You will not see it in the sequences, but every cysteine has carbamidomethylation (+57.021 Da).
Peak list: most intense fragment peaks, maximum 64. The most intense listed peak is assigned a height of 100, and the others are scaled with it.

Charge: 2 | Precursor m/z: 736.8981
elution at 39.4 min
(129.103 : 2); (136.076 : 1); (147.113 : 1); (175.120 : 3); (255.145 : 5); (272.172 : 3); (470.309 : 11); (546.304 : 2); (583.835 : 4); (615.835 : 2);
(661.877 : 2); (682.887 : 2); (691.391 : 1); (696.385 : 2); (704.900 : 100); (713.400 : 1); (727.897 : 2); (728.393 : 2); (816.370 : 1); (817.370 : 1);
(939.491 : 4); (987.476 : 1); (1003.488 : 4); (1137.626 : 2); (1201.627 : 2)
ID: IEM(+15.99)TLRQDVVPR
Chance of being right: 0.90
Theoretical neutral mass: 1471.7817 Da
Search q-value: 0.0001
From protein: Peptidyl-prolyl cis-trans isomerase (Esi_0014_0052, D8LET8)
Location: 20-31
Taxon: Ectocarpus siliculosus
Observed mass: 1471.782 Da
Peak annotations: 704.900 -> precursor-CH4SO(2+) | 470.309 -> y4 | 255.145 -> y2-NH3 | 939.491 -> b8-CH4SO | 1003.488 -> b8 | 583.835 -> y10-CH4SO(2+) | 272.172 -> y2 | 175.120 -> y1 | 1137.626 -> b10-CH4SO | 1201.627 -> b10 | 615.835 -> y10(2+) | 728.393 -> precursor-NH3(2+) | 727.897 -> precursor-H2O(2+) | 713.400 -> y6

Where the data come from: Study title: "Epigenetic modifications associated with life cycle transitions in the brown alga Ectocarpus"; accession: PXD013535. Taxonomy: Ectocarpus siliculosus. Experimental condition: strain: Ec32; material: histones from isolated nuclei; extract: acid-extracted histones, SDS-PAGE gel band, protease digest. Digestion was done with trypsin. Tandem mass spectra were obtained on Q Exactive HF-X by means of HCD fragmentation.